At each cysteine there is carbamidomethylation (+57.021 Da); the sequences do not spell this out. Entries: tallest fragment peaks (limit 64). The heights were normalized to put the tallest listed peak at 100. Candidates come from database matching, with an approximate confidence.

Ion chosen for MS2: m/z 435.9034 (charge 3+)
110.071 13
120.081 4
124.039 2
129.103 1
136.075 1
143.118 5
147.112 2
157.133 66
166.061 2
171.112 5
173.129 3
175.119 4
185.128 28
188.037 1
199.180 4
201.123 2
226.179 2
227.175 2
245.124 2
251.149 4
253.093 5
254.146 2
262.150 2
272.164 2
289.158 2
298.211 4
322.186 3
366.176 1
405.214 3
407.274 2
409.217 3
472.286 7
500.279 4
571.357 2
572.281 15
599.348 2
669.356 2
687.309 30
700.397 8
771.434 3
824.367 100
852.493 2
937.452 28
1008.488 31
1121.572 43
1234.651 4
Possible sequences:
* ALLAIHDYFSR | near certain, 99%
Modifications: none
Precursor mass error: +0.5 ppm
Explained intensity: 86%
Backbone bonds with an ion: 10 of 10
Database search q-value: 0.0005
Observed mass: 1304.688 Da
Fragment ions: 175.119 (y1+) | 262.150 (y2+) | 409.217 (y3+) | 572.281 (y4+) | 687.309 (y5+) | 824.367 (y6+) | 937.452 (y7+) | 1008.488 (y8+) | 1121.572 (y9+) | 1234.651 (y10+) | 185.128 (b2+) | 298.211 (b3+) | 245.124 (y2-NH3+) | 157.133 (a2+) | 199.180 (LL-CO internal) | 227.175 (LL internal) | 251.149 (IH internal) | 253.093 (HD internal) | 322.186 (AIH internal) | 366.176 (IHD internal) | 110.071 (imm(H)) | 120.081 (imm(F)) | 136.075 (imm(Y))

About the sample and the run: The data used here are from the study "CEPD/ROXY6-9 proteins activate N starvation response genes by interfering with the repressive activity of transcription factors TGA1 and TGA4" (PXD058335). Species of origin: Arabidopsis thaliana. Enzymatic digestion was performed using trypsin. The data come from Q Exactive HF. Fragments with a clear isotope pattern were recalculated as singly charged ions.